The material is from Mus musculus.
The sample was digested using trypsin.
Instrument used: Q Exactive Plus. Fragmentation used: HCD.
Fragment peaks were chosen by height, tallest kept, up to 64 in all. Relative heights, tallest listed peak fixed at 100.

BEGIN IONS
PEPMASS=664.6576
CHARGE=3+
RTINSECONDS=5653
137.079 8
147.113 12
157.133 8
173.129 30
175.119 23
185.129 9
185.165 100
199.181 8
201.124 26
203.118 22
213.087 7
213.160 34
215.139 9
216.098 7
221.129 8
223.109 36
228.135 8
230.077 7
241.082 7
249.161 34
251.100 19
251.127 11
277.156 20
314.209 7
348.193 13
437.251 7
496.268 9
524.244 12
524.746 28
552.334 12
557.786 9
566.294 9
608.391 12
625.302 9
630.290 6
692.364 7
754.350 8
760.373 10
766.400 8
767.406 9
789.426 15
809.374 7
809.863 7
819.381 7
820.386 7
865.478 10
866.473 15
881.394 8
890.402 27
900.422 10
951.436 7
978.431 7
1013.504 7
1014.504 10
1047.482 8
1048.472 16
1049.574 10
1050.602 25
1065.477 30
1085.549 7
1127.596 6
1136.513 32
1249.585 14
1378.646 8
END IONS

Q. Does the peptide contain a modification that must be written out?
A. Affirmative: dioxidation on W11.

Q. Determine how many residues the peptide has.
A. 17 amino acid residues.

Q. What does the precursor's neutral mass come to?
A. M = (m/z − 1.00728) × 3 = 1990.951 Da.

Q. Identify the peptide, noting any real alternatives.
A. LVGSQEELASW[+31.9898]GHEYVR, fairly high, 90%

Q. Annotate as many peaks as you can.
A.
157.133  internal LA-CO
175.119  y1
185.129  internal LA
185.165  a2
213.160  b2
216.098  internal SQ
437.251  y3
566.294  y4
625.302  y10^2
754.350  y12^2
760.373  y6
809.374  y13-H2O^2
809.863  y13-NH3^2
881.394  y15-H2O^2
890.402  y15^2
900.422  b16-H2O^2
978.431  y7
1014.504  b10
1065.477  y8
1136.513  y9
1249.585  y10
1378.646  y11

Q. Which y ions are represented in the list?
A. y1, y3, y4, y6, y7, y8, y9, y10, y11, y12 and y15.

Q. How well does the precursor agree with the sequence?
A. Calculated m/z 664.6534 implies an error of +6.3 ppm.

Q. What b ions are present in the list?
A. b2 and b10.